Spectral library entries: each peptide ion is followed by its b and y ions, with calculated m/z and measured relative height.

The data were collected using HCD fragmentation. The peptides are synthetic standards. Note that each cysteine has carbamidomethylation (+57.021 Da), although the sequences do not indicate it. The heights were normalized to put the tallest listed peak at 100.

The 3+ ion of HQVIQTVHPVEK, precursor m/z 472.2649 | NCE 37
147.113 : 32 "y1"
236.642 : 2 "y4 2+"
239.642 : 4 "b4 2+"
266.125 : 57 "b2"
276.155 : 33 "y2"
303.672 : 4 "b5 2+"
305.171 : 7 "y5 2+"
354.195 : 2 "b6 2+"
365.193 : 55 "b3"
375.224 : 16 "y3"
472.277 : 100 "y4"
478.277 : 46 "b4"
520.785 : 2 "b9 2+"
570.320 : 3 "b10 2+"
606.336 : 19 "b5"
609.336 : 17 "y5"
707.383 : 13 "b6"
708.404 : 9 "y6"
806.452 : 12 "b7"
809.452 : 12 "y7"
937.510 : 5 "y8"
943.511 : 3 "b8"
1050.594 : 3 "y9"

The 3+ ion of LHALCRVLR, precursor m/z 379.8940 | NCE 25
144.605 : 1 "y2 2+"
175.119 : 4 "y1"
194.139 : 1 "y3 2+"
251.150 : 21 "b2"
272.190 : 1 "y4 2+"
288.203 : 1 "y2"
298.155 : 1 "b5 2+"
322.187 : 2 "b3"
352.205 : 1 "y5 2+"
376.205 : 1 "b6 2+"
387.271 : 1 "y3"
408.747 : 10 "y6 2+"
425.739 : 1 "b7 2+"
435.271 : 1 "b4"
444.266 : 100 "y7 2+"
482.281 : 1 "b8 2+"
512.795 : 23 "y8 2+"
543.373 : 1 "y4"
595.302 : 1 "b5"
703.403 : 1 "y5"
816.487 : 1 "y6"
850.472 : 1 "b7"
887.524 : 1 "y7"

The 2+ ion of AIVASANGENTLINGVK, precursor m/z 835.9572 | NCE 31
147.113 : 14 "y1"
185.128 : 100 "b2"
246.181 : 4 "y2"
284.197 : 76 "b3"
303.203 : 14 "y3"
355.234 : 18 "b4"
417.246 : 49 "y4"
442.266 : 7 "b5"
513.303 : 6 "b6"
530.330 : 37 "y5"
579.809 : 4 "y11 2+"
643.414 : 21 "y6"
744.461 : 18 "y7"
858.504 : 32 "y8"
987.547 : 12 "y9"
1044.568 : 56 "y10"
1141.585 : 16 "b12"
1158.611 : 72 "y11"
1229.648 : 41 "y12"
1316.680 : 71 "y13"
1387.718 : 53 "y14"
1486.786 : 15 "y15"

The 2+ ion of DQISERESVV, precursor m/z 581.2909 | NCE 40
118.086 : 14 "y1"
217.155 : 5 "y2"
244.093 : 100 "b2"
357.177 : 5 "b3"
433.229 : 1 "y4"
589.330 : 11 "y5"
718.373 : 9 "y6"
729.353 : 3 "b6"
805.405 : 80 "y7"
858.395 : 4 "b7"
918.489 : 49 "y8"
945.427 : 10 "b8"
1044.496 : 2 "b9"

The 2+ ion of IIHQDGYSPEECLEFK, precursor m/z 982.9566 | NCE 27
147.113 : 7 "y1"
294.181 : 22 "y2"
364.234 : 40 "b3"
423.224 : 10 "y3"
492.293 : 14 "b4"
607.320 : 19 "b5"
664.341 : 7 "b6"
696.339 : 12 "y5"
827.405 : 19 "b7"
869.872 : 100 "y14 2+"
914.437 : 21 "b8"
926.415 : 8 "y15 2+"
1051.476 : 25 "y8"
1138.509 : 21 "y9"
1358.593 : 22 "y11"
1473.620 : 25 "y12"
1601.679 : 18 "y13"
1671.732 : 14 "b14"

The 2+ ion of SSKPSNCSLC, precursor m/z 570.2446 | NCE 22
175.071 : 5 "b2"
179.048 : 100 "y1"
292.133 : 21 "y2"
303.166 : 15 "b3"
379.165 : 9 "y3"
381.166 : 1 "b7 2+"
400.219 : 1 "b4"
424.682 : 5 "b8 2+"
481.224 : 7 "b9 2+"
483.213 : 4 "y8 2+"
487.251 : 3 "b5"
526.729 : 2 "y9 2+"
539.195 : 6 "y4"
601.294 : 5 "b6"
653.238 : 2 "y5"
740.270 : 1 "y6"
761.325 : 8 "b7"
837.323 : 43 "y7"
848.357 : 21 "b8"
961.441 : 76 "b9"
965.418 : 9 "y8"
1052.450 : 1 "y9"

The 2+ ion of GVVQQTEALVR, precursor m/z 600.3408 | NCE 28
157.097 : 25 "b2"
175.119 : 14 "y1"
256.166 : 25 "b3"
274.187 : 18 "y2"
344.703 : 2 "y6 2+"
384.224 : 9 "b4"
387.271 : 12 "y3"
408.732 : 3 "y7 2+"
458.309 : 24 "y4"
472.762 : 21 "y8 2+"
512.283 : 7 "b5"
522.296 : 24 "y9 2+"
587.351 : 25 "y5"
613.330 : 3 "b6"
688.399 : 77 "y6"
742.373 : 1 "b7"
813.410 : 1 "b8"
816.457 : 100 "y7"
926.494 : 9 "b9"
944.516 : 67 "y8"
1025.563 : 2 "b10"
1043.584 : 18 "y9"